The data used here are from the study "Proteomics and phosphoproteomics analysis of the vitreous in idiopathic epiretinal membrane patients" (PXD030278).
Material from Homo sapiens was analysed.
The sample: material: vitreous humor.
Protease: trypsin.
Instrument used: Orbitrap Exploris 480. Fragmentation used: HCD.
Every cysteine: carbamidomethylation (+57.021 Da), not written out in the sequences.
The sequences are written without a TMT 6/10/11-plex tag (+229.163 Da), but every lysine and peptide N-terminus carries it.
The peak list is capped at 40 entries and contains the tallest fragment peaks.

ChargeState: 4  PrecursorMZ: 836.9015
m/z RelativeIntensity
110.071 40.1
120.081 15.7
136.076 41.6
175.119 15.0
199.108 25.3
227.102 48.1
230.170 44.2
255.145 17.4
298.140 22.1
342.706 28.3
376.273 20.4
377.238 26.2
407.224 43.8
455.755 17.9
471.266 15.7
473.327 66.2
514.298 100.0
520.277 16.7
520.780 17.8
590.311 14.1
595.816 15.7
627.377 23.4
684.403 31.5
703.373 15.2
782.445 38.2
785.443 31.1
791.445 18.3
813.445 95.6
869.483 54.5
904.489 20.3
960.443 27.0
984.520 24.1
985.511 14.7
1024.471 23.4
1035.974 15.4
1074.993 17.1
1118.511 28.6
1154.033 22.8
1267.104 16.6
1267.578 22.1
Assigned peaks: 110.071 imm. H, 120.081 imm. F, 136.076 imm. Y, 175.119 y1, 199.108 int(PT), 227.102 int(EP), 230.170 tag ion, 255.145 y2-NH3, 298.140 int(PEA), 342.706 b4^2, 377.238 b1, 407.224 b5^2, 455.755 b6^2, 471.266 y4, 514.298 b2, 520.277 b7^2, 520.780 b7^2+i, 590.311 b9-H2O^2, 627.377 b3, 684.403 b4, 782.445 y7, 813.445 b5, 869.483 y8
Suggested sequence: FHLGEPEASTQFMTQNYQDSPTLQAPR with a sodium ion in place of a proton (+21.982 Da) (unlocalised) (0.40)
Precursor neutral mass: 3343.577 Da